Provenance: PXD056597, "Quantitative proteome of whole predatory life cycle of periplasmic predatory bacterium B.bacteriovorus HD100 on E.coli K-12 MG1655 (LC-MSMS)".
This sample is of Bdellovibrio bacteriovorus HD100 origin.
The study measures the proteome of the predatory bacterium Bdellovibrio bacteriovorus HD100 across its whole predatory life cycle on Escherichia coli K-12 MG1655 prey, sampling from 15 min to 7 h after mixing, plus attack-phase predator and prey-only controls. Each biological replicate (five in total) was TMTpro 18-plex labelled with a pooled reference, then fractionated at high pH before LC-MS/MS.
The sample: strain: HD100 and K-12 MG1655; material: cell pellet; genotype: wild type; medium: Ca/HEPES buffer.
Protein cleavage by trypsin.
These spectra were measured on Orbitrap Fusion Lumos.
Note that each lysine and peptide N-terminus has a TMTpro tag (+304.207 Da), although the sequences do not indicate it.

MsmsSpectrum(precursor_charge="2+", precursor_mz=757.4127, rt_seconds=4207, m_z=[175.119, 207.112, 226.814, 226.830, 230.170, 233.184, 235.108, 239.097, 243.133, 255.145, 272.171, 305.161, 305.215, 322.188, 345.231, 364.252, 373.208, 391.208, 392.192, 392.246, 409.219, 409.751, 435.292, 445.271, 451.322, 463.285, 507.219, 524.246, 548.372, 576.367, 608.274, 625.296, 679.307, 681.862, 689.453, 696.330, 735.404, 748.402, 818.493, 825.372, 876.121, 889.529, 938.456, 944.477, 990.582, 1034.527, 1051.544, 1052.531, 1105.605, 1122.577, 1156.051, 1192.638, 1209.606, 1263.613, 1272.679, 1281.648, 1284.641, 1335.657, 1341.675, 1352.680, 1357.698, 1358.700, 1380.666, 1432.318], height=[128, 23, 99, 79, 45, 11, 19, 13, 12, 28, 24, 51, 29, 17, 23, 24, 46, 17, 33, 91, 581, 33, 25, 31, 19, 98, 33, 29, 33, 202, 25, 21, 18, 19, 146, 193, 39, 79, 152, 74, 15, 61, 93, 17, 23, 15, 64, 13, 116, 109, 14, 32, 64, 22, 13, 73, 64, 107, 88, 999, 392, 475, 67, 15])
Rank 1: SALIEATDSFR (99%)
Chemical formula: C60[13C]7H109N15[15N]2O22
Calculated monoisotopic mass: 1512.8109 Da
Share of listed intensity explained: 47%
Bonds covered: 10 of 10
Observed mass: 1512.811 Da
Annotation:
* 409.219 = y3
* 576.367 = b3
* 696.330 = y6
* 818.493 = b5
* 689.453 = b4
* 175.119 = y1
* 1105.605 = b8
* 1122.577 = y10
* 463.285 = b2
* 938.456 = y8
* 392.246 = b1
* 748.402 = precursor-H2O++
* 825.372 = y7
* 1051.544 = y9
* 889.529 = b6
* 305.161 = y2-NH3
* 507.219 = y4-NH3
* 392.192 = y3-NH3
* 548.372 = a3
* 1192.638 = b9
* 445.271 = b2-H2O
* 305.215 = cleaved tag
* 524.246 = y4
* 435.292 = a2
* 364.252 = a1
* 207.112 = int SF-CO
* 990.582 = b7
* 625.296 = y5
* 235.108 = int SF
* 679.307 = y6-NH3
* 322.188 = y2
* 391.208 = y3-H2O
* 243.133 = int IE